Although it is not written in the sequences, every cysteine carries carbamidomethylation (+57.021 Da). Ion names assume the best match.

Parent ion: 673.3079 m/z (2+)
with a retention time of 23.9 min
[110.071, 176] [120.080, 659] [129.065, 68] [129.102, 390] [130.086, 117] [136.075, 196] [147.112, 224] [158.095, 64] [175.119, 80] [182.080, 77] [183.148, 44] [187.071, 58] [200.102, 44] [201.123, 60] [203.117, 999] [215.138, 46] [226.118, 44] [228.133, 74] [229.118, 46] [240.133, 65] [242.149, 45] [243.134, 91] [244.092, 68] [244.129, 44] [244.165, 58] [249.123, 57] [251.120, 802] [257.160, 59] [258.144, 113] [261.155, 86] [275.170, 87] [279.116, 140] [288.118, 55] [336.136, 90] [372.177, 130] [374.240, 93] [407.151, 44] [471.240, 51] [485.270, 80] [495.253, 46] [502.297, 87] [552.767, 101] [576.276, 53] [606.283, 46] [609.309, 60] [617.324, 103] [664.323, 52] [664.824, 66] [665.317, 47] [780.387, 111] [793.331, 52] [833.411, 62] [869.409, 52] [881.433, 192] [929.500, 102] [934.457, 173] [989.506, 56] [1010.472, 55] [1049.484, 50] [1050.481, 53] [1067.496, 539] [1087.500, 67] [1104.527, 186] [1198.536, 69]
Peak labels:
147.11 → y1 +K
275.17 → y2 +Q
374.24 → y3 +V
502.30 → y4 +Q
617.32 → y5 +D
780.39 → y6 +Y
881.43 → y7 +T
1010.47 → y8 +E
1067.50 → y9 +G
1198.54 → y10 +M
279.12 → b2 +FM
336.14 → b3 +G
129.10 → y1-H2O
130.09 → y1-NH3
257.16 → y2-H2O
258.14 → y2-NH3
485.27 → y4-NH3
1049.48 → y9-H2O
251.12 → a2
187.07 → internal GE
228.13 → internal QV
244.09 → internal DQ
288.12 → internal GET
120.08 → imm F
136.08 → imm Y
1050.48 → y9-H2O M+1
Possible identities:
1. FMGETYDQVQK (prob. 0.99)
Modifications: none | Theoretical neutral mass: 1344.6020 Da | Error: -0.6 ppm | Intensity explained: 56% | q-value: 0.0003 | Precursor neutral mass: 1344.601 Da | Residues the ladder does not order: none

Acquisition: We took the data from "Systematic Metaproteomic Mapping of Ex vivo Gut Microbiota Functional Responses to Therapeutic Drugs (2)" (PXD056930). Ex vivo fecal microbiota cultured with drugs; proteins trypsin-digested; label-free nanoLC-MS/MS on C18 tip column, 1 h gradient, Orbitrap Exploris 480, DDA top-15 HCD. The proteins underwent trypsin digestion. Fragmentation: HCD; instrument: Orbitrap Exploris 480.